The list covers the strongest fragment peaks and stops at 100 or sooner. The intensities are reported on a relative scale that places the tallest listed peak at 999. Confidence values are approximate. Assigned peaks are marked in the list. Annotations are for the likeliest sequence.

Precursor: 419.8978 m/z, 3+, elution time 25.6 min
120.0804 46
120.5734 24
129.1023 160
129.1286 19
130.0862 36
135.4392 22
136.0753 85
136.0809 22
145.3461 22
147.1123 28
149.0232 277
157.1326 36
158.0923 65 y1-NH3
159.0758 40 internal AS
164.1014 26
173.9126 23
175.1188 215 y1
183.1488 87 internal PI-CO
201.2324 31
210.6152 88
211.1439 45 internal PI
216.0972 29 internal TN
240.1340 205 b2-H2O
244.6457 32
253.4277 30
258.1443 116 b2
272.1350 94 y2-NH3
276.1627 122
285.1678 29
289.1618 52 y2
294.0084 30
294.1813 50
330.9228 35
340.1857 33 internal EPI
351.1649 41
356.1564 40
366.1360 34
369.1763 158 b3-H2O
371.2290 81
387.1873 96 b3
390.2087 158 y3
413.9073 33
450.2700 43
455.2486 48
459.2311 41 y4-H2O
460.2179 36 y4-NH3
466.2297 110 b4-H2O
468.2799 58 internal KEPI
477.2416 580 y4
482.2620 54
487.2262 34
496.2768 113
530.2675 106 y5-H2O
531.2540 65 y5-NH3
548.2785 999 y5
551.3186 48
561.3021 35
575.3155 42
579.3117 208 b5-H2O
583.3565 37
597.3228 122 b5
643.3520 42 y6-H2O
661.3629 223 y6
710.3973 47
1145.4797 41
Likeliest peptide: EKEPIIASTNR, probability 0.99
Mods: none
Molecular formula: C53H92N16O19
Monoisotopic mass: 1256.6725 Da
Precursor error: -0.7 ppm
Explained intensity: 66%
Cleavages seen: 8 of 10
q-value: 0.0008
Precursor neutral mass: 1256.672 Da

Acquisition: Protease for the digest: trypsin. The mass spectrometer used for acquisition was Orbitrap Fusion.